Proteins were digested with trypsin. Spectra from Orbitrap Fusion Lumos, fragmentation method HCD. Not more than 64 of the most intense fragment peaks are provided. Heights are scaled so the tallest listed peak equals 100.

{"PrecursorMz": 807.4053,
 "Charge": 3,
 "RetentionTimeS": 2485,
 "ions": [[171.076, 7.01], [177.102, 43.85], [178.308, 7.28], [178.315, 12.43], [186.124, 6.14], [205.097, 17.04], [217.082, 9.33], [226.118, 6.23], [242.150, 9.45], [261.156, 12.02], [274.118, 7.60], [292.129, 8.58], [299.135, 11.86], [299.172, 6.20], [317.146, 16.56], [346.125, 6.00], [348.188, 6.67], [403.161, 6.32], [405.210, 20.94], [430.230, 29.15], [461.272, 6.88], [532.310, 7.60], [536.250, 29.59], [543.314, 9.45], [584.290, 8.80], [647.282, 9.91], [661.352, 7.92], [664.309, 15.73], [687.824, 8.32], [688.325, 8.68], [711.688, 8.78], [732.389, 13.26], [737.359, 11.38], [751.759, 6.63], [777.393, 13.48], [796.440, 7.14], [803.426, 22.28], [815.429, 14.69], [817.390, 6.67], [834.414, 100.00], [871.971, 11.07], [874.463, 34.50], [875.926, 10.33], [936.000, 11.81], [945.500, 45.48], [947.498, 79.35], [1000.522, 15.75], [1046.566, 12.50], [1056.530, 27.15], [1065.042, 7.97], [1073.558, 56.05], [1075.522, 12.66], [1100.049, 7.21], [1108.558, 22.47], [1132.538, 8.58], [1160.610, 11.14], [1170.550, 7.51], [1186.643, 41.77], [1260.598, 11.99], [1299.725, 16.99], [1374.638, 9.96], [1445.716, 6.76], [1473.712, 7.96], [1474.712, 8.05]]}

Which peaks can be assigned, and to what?
261.16 = y2 +NK; 348.19 = y3 +S; 405.21 = y4 +G; 536.25 = y5 +M; 664.31 = y6 +Q; 777.39 = y7 +L; 834.41 = y8 +G; 947.50 = y9 +I; 1046.57 = y10 +V; 1160.61 = y11 +N; 815.43 = y15(2+); 871.97 = y16(2+) +L; 936.00 = y17(2+) +Q; 1000.52 = y18(2+) +E; 1065.04 = y19(2+) +E; 1108.56 = y20(2+) +S; 205.10 = b2 +GF; 292.13 = b3 +S; 1075.52 = b9; 1132.54 = b10 +G; 1260.60 = b11 +Q; 1374.64 = b12 +N; 687.82 = b12(2+); 1473.71 = b13 +V; 737.36 = b13(2+); 647.28 = y6-17; 817.39 = y8-17; 1056.53 = y19-17(2+); 1100.05 = y20-17(2+); 274.12 = b3-18; 403.16 = b4-18; 177.10 = a2; 1445.72 = a13; 217.08 = SE internal; 242.15 = QL internal; 299.17 = GLQ internal; 346.13 = SEE internal; 688.33 = b12(2+) isotope; 1474.71 = b13 isotope

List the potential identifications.
  GFSEEQLRQGQNVIGLQMGSNK | 99%

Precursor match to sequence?
Taking 807.4044 as the calculated m/z, the error equals +1.1 ppm.

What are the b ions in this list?
b2, b3, b9, b10, b11, b12 and b13.

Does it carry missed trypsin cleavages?
It contains 1, located after R8.

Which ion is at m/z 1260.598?
m/z 1260.598 is b11: the first 11 residues (GFSEEQLRQGQ), charge 1+.